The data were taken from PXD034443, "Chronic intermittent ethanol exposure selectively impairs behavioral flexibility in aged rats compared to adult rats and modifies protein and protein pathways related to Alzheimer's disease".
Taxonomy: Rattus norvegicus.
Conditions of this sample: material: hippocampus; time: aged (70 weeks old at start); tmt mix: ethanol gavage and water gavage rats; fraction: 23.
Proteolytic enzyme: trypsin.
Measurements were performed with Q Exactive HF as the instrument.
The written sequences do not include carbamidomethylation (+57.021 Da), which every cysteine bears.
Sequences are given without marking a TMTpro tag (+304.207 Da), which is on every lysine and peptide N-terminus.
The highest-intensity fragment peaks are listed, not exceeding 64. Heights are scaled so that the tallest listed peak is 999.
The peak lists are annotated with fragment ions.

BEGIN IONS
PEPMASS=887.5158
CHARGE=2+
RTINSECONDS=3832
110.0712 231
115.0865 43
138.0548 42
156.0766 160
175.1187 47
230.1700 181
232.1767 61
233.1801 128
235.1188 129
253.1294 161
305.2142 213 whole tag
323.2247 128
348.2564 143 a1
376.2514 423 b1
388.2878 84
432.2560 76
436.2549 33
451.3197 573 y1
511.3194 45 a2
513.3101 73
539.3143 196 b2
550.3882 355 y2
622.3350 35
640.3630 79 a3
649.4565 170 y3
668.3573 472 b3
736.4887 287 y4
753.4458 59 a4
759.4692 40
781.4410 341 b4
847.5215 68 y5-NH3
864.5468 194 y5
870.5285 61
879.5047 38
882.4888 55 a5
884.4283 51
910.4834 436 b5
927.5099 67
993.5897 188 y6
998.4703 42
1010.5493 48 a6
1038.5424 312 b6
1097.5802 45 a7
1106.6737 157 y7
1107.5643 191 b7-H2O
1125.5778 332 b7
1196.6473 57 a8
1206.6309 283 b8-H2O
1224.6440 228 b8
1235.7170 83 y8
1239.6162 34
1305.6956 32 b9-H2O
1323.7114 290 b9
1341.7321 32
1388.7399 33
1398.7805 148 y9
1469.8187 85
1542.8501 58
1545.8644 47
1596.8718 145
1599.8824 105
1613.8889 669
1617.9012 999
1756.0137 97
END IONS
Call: AYELEQSVVK (99%)
Mods: only the fixed ones | Intensity explained: 61% | Bond coverage: 9 of 9 | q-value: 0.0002 | Protein: Phosphorylase b kinase regulatory subunit alpha, skeletal muscle isoform (Phka1, Q64649) | Organism: Rattus norvegicus | Neutral mass: 1773.017 Da | Residues whose order the peaks leave open: none